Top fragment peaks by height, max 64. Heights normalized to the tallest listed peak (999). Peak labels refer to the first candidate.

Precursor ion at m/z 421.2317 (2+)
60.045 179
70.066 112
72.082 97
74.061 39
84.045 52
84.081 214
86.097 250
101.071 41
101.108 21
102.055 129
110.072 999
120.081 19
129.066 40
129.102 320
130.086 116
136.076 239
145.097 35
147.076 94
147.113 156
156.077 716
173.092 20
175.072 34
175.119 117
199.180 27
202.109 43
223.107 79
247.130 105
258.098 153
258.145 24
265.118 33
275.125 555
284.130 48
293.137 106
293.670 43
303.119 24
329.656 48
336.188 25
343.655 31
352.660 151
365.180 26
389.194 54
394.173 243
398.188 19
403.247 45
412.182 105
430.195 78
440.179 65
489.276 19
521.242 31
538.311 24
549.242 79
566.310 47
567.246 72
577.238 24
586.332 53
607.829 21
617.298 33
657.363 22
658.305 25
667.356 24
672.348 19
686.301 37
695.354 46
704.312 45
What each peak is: {"147.113": "y1 +K", "489.276": "y4 +VNE", "566.310": "b5", "695.354": "b6 +E", "129.102": "y1-H2O", "130.086": "y1-NH3", "258.145": "y2-H2O", "101.108": "a1", "538.311": "a5", "667.356": "a6", "430.195": "int. SVNE", "60.045": "immonium S", "72.082": "immonium V", "84.045": "immonium E-H2O", "84.081": "immonium K-NH3", "102.055": "immonium E", "110.072": "immonium H"}
Match: KHSVNEK
Conf.: moderate, 70%
Alternative assignments: n/a

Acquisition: Sampled organism(s): Homo sapiens. Sample conditions: strain: HEK293; material: cell lysate; extract: GFP-Trap affinity pull-down. The sample was digested using trypsin. The instrument was Q Exactive HF-X, and the fragmentation method was HCD.